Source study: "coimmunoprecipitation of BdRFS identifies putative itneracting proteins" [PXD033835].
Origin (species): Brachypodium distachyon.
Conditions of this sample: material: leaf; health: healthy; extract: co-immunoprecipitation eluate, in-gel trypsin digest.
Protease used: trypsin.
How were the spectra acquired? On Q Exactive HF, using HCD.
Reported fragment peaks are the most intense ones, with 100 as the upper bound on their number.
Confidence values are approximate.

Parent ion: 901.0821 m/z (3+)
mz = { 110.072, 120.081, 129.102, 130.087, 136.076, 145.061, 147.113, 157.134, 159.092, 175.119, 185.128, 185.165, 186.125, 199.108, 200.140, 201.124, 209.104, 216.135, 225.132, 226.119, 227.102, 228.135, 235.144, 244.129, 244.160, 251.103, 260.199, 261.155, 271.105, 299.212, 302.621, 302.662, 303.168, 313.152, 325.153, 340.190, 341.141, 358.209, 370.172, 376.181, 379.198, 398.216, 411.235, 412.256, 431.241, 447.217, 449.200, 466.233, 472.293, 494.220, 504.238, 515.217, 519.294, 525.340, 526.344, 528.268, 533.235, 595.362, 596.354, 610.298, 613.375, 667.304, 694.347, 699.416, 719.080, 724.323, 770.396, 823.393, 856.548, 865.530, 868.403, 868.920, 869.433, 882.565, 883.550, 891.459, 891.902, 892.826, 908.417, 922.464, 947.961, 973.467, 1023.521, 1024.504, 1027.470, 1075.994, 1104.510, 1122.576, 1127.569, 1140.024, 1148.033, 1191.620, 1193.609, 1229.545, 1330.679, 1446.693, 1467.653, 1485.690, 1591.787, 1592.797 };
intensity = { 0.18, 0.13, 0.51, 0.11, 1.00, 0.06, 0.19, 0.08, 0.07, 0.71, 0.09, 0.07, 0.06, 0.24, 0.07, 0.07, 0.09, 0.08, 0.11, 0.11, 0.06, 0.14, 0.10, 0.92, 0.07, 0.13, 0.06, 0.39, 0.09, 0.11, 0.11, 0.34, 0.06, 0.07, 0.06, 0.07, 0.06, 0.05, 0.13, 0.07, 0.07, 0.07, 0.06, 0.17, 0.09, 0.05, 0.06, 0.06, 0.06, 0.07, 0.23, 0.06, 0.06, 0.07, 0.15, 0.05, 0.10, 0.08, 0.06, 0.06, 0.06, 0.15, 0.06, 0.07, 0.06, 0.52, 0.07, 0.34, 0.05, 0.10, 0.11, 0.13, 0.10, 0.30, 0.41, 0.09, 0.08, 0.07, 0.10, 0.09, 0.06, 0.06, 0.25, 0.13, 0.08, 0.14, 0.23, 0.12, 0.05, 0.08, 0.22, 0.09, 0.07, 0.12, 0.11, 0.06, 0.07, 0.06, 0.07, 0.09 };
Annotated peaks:
ion	m/z
H immonium	110.072
F immonium	120.081
y1-H2O	129.102
y1-NH3	130.087
Y immonium	136.076
b2	145.061
y1	147.113
internal VT	201.124
internal HA	209.104
a3	216.135
b3-H2O	226.119
b3	244.129
internal YS	251.103
y2	261.155
y6-H2O^2	325.153
y3	376.181
y4	447.217
internal TAEF	449.200
a5	466.233
b5	494.220
y5	504.238
b6-H2O	533.235
y6	667.304
y7	724.323
y8	823.393
y9	922.464
y10	1023.521
y19^2	1027.470
y20^2	1075.994
y21^2	1104.510
y11	1122.576
y22^2	1148.033
y12	1193.609
y23^2	1229.545
y13	1330.679
y15	1592.797
Possible peptides:
#1 SGVYSGPC(+57.02)TAEFDHAVTVVGYGADNK [very high]
Modified residues: carbamidomethylation on C8
Formula: C117H173N31O41S
Precursor error: +4.4 ppm
Matched intensity: 52%
Bond coverage: 20 of 25